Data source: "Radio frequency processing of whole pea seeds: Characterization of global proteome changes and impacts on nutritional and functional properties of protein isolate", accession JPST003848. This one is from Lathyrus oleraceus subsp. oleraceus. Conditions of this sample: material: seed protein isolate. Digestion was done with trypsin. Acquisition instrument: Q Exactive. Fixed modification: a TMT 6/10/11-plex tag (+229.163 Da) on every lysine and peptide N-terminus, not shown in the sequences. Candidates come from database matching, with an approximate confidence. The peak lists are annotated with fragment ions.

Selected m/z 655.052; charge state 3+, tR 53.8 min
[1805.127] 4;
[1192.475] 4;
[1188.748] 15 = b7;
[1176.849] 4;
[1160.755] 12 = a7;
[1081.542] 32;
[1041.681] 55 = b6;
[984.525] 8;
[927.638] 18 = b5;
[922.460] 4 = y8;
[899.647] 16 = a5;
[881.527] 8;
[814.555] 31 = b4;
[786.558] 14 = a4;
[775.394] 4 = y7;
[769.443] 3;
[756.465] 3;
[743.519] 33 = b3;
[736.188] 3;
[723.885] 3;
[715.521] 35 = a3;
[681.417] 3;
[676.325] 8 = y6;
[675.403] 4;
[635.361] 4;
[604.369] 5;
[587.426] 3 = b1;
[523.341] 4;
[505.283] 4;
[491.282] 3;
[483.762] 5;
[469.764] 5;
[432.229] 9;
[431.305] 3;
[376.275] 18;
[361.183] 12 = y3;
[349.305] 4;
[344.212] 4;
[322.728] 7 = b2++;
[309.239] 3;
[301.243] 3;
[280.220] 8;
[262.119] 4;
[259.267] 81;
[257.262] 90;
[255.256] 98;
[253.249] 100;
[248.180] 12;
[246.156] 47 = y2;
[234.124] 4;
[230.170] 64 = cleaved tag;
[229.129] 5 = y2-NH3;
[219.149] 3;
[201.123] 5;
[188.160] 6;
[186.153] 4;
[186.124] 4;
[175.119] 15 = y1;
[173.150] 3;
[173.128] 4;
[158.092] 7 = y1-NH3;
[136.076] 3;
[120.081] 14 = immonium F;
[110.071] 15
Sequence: KGVAINFVTVDDAR - 0.99
Molecular formula: C82[13C]8H149N21[15N]2O25 | Monoisotopic mass: 1962.1304 Da | Share of listed intensity explained: 41% | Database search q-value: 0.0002 | Source protein: RNA helicase (KIW84_058030, A0A9D5AIX9) | Position in protein: 376-389 | Species: Pisum sativum | Observed mass: 1962.134 Da | Residues whose order the peaks leave open: T9-D11